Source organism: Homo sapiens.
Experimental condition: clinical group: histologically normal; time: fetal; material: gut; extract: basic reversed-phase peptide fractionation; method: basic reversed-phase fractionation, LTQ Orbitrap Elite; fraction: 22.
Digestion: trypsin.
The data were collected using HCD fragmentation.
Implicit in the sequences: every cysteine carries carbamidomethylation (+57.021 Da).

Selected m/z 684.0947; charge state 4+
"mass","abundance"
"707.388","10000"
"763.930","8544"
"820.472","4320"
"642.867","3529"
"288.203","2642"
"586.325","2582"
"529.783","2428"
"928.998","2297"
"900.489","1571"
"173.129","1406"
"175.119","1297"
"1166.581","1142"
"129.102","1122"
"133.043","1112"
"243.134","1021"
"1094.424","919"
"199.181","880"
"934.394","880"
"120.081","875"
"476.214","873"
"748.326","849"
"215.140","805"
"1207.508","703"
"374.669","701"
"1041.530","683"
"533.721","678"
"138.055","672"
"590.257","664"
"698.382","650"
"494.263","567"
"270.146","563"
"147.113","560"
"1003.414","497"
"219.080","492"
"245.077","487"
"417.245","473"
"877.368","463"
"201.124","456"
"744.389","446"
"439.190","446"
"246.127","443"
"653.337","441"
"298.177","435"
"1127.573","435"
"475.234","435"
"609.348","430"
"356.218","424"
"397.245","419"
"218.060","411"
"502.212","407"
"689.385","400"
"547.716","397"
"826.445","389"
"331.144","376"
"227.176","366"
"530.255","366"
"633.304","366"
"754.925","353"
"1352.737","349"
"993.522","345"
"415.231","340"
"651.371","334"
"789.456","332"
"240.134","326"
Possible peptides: {"AM(ox)KGAGTDEGCLIEILASRTPEEIR": "99%"}
Modifications: oxidation on M2
Molecular formula: C113H193N33O41S2
Monoisotopic mass: 2732.3473 Da
Intensity explained: 78%
Backbone bonds with an ion: 18 of 24
Protein match: Annexin A4 (ANXA4, P09525)
Location: 98-122
Residues the ladder does not order: A1-M2, K3-A5, G6-T7, T20-E22
Peak labels:
y1+: 175.119
y2+: 288.203
y3+: 417.245
y6+: 744.389
y7+: 900.489
y8++: 494.263
y9++: 529.783
y10++: 586.325
y11++: 642.867
y12++: 707.388
y13++: 763.930
y14++: 820.472
y16++: 928.998
y17++: 993.522
b2+: 219.080
b5+: 475.234
b7+: 633.304
b8+: 748.326
b8++: 374.669
b9+: 877.368
b9++: 439.190
b10+: 934.394
b11+: 1094.424
b11++: 547.716
b12+: 1207.508
y9-NH3+: 1041.530
y12-H2O++: 698.382
y13-H2O++: 754.925
LI-CO internal: 199.181
IE-CO internal: 215.140
GC internal: 218.060
LI internal: 227.176
IE internal: 243.134
DE internal: 245.077
GCL internal: 331.144
LIE internal: 356.218
imm C(cam): 133.043